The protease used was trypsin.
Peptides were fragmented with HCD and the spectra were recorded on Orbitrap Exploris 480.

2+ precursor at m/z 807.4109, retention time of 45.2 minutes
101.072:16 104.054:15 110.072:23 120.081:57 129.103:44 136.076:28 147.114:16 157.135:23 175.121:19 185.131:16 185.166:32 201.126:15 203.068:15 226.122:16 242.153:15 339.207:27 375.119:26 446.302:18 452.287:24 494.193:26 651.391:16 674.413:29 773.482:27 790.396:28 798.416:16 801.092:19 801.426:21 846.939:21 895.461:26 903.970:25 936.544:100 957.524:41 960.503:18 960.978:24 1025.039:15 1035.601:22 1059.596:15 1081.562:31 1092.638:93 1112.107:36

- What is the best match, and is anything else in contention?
  SDDGFGVYVVESLVK
Match confidence: 0.99

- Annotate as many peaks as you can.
  y1 147.114 | y4 446.302 | y6 674.413 | y7 773.482 | y8 936.544 | y10 1092.638 | b2 203.068 | b4 375.119 | y1-H2O 129.103 | precursor-H2O++ 798.416 | internal-SL 201.126 | F immonium 120.081 | Y immonium 136.076

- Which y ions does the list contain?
  y1, y4, y6, y7, y8 and y10.

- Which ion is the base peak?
  For m/z 936.544, the assignment is y8: the last 8 residues (YVVESLVK), charge 1+.